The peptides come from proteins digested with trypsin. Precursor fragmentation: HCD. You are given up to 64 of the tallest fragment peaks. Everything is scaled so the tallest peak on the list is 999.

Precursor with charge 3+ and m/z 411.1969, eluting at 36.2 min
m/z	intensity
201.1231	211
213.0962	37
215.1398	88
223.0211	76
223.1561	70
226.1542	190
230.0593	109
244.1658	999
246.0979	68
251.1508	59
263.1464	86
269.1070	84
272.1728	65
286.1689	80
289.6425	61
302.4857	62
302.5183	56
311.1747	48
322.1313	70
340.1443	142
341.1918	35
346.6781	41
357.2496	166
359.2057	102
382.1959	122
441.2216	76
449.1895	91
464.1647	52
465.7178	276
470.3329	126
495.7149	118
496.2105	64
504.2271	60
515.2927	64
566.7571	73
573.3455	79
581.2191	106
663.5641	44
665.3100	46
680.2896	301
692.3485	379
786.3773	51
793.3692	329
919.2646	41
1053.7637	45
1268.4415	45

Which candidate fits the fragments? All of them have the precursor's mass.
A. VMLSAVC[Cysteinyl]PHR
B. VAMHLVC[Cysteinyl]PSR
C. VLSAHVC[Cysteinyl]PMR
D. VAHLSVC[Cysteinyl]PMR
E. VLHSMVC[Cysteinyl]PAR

B
Matching b and y ions: 1 for A, 6 for B, 1 for C, 1 for D and 1 for E.

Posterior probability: 90%
Assigned peaks:
* 340.1443 = int AMH
* 341.1918 = y3-H2O
* 359.2057 = y3
* 465.7178 = y7^2
* 566.7571 = y9^2
* 581.2191 = y4
* 680.2896 = y5
* 793.3692 = y6